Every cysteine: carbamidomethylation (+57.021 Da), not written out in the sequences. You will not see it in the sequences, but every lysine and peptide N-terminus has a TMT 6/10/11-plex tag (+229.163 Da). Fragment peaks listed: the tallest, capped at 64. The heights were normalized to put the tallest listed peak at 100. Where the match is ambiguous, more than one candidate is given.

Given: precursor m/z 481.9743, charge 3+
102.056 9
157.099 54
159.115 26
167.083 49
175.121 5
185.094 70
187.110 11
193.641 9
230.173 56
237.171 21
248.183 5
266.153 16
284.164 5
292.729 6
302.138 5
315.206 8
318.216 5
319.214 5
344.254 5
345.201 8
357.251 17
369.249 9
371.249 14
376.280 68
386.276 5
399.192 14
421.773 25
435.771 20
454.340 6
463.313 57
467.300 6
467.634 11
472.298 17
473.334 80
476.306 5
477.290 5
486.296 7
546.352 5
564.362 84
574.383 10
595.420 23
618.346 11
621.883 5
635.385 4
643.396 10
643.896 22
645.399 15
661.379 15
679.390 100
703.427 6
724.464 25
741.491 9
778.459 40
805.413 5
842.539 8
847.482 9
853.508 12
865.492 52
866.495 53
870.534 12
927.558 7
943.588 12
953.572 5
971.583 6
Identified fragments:
376.280 → y1
473.334 → y2
237.171 → y2 2+
574.383 → y3
703.427 → y4
386.276 → b1
193.641 → b1 2+
741.491 → b4
371.249 → b4 2+
870.534 → b5
435.771 → b5 2+
971.583 → b6
486.296 → b6 2+
595.420 → b3-NH3
724.464 → b4-NH3
853.508 → b5-NH3
953.572 → b6-H2O
477.290 → b6-H2O 2+
842.539 → a5
943.588 → a6
102.056 → imm(E)
230.173 → whole tag
Proposed peptide: RILEETPK (0.99)
Formula: C59[13C]8H116N14[15N]2O18 | Theoretical neutral mass: 1442.8863 Da | Bond coverage: 5 of 7 | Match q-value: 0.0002 | Organism: Desulfitobacterium hafniense | Observed mass: 1442.901 Da

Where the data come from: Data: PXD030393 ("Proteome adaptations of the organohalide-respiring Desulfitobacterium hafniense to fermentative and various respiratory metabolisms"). Sample: Desulfitobacterium hafniense DCB-2. Sample details: strain: DCB-2; material: cells; extract: OFF-Gel peptide fraction; fraction: 07. The sample was digested using trypsin. Mass spectrometer: Orbitrap Fusion Lumos. Fragmentation method: HCD.